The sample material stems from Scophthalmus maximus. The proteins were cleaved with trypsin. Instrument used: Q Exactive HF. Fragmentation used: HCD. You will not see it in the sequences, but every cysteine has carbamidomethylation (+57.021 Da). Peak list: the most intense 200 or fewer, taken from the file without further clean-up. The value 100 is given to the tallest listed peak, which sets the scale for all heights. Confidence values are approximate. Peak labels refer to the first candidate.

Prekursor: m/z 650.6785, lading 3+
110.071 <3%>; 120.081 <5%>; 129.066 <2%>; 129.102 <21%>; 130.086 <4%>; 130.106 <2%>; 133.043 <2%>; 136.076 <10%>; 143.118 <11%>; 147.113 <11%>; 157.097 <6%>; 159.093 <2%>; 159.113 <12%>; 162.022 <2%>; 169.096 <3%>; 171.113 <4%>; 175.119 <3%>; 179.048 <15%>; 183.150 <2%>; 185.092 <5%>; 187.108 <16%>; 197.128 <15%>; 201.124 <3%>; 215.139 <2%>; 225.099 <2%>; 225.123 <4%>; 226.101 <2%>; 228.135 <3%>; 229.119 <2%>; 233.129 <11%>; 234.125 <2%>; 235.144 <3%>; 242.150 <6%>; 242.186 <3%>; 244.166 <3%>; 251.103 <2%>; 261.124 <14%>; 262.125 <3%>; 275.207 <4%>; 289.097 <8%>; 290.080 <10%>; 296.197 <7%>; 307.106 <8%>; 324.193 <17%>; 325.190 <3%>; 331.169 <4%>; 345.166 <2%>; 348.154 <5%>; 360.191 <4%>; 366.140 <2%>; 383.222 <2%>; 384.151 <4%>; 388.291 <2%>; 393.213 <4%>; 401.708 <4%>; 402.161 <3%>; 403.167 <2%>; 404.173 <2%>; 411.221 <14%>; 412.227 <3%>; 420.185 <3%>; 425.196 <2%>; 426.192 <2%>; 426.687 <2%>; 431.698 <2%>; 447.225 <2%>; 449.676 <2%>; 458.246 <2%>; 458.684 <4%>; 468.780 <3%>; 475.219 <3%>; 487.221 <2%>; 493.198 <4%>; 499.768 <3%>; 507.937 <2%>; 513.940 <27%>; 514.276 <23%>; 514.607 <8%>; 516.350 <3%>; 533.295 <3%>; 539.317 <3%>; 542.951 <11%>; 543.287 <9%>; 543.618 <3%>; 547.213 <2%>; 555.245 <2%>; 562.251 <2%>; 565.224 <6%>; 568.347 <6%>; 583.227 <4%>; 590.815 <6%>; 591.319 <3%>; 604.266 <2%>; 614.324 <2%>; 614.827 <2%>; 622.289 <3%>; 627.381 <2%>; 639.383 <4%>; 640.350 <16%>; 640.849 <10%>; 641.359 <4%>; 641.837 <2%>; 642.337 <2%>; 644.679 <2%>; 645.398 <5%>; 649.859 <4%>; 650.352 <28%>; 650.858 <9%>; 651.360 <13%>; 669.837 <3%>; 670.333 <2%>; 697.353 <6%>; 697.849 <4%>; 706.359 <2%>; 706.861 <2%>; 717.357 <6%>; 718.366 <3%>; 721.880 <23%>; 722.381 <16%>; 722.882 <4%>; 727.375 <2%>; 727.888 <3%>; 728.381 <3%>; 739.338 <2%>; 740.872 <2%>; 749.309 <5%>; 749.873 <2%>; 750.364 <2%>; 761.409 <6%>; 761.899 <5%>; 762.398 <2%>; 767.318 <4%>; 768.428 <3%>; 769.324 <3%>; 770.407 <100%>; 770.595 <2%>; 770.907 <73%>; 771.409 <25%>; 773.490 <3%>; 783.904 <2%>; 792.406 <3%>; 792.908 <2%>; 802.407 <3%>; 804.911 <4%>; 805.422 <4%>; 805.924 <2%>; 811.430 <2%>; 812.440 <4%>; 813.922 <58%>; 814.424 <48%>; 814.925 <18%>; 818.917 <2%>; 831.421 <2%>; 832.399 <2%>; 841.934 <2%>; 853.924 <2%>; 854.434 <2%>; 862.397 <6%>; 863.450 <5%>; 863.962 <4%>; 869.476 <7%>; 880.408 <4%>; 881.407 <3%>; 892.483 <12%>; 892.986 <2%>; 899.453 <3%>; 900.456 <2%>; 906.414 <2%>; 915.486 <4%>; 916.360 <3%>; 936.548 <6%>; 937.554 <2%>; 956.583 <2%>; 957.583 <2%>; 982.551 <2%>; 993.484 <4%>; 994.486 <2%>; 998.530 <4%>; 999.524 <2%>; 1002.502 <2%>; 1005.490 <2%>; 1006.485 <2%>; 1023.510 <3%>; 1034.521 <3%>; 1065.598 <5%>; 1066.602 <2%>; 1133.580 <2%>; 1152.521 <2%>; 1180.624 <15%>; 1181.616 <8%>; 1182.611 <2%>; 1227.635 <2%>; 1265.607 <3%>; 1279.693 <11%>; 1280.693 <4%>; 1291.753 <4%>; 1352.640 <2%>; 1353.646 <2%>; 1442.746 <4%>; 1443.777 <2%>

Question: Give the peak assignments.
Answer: 147.113: y1, 275.207: y2, 388.291: y3, 516.350: y4, 645.398: y5, 773.490: y6, 936.548: y7, 468.780: y7 2+, 1065.598: y8, 533.295: y8 2+, 1180.624: y9, 590.815: y9 2+, 1279.693: y10, 640.350: y10 2+, 1442.746: y11, 721.880: y11 2+, 813.922: y13 2+, 542.951: y13 3+, 863.450: y14 2+, 225.123: b2, 324.193: b3, 411.221: b4, 770.407: b7, 129.102: y1-H2O, 130.086: y1-NH3, 627.381: y5-H2O, 761.409: y12-H2O 2+, 761.899: y12-NH3 2+, 804.911: y13-H2O 2+, 805.422: y13-NH3 2+, 393.213: b4-H2O, 197.128: a2, 296.197: a3, 644.679: parent-H2O 3+, 157.097: internal SP-CO, 159.113: internal VS-CO, 169.096: internal VS-H2O, 185.092: internal SP, 187.108: internal VS, 233.129: internal PY-CO, 242.150: internal QL, 242.186: internal LK, 261.124: internal PY, 348.154: internal SPY, 360.191: internal PYV, 447.225: internal VSPY, 475.219: internal PYVD, 604.266: internal PYVDE, 136.076: immonium Y, 130.106: y1-H2O 13C, 262.125: internal PY 13C, 412.227: b4 13C, 543.287: y13 3+ 13C, 543.618: y13 3+ 13C2, 591.319: y9 2+ 13C, 640.849: y10 2+ 13C, 722.381: y11 2+ 13C, 722.882: y11 2+ 13C2, 762.398: y12-NH3 2+ 13C, 771.409: b7 13C, 805.924: y13-NH3 2+ 13C, 814.424: y13 2+ 13C, 814.925: y13 2+ 13C2, 937.554: y7 13C, 1066.602: y8 13C, 1280.693: y10 13C

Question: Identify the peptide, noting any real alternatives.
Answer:
  (pyro)-QIVSPYVDEYKEQLKK: firm, 99%